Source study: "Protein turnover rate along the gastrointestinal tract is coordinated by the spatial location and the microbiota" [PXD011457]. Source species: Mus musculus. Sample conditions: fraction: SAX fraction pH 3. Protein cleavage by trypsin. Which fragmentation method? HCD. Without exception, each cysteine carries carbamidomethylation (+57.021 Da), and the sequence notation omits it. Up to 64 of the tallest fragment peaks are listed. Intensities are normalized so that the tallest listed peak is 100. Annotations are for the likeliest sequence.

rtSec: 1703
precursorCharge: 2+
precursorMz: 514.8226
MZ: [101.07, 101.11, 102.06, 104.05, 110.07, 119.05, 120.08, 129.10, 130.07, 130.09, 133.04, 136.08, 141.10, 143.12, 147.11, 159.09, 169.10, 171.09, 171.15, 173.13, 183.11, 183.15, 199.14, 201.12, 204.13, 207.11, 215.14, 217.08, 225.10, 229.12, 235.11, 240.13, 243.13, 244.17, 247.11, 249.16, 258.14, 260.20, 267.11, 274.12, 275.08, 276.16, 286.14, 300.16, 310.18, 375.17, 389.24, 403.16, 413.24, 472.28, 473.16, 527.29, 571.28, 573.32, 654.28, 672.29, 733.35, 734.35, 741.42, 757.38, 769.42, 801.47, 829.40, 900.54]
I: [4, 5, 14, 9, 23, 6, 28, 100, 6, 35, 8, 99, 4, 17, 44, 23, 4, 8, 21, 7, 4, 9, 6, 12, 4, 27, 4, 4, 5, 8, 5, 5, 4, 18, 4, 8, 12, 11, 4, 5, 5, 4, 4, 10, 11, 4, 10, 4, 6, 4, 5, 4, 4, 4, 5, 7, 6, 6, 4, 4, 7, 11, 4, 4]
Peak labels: {"147.11": "y_1", "276.16": "y_2", "389.24": "y_3", "801.47": "y_7", "900.54": "y_8", "129.10": "y_1-H2O", "130.09": "y_1-NH3", "258.14": "y_2-H2O", "101.11": "a_1", "102.06": "immonium E"}
Proposed sequence: KVADLILEK [99%]
Modified residues: none
Calculated mass: 1027.6277 Da
Precursor error: +2.8 ppm
Bond coverage: 5 of 8
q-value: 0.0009
Source protein: Syndetin (Vps50, Q8CI71)
Residues: 103-111
Taxon: Mus musculus
Order not fixed by the main ion series: A3-I6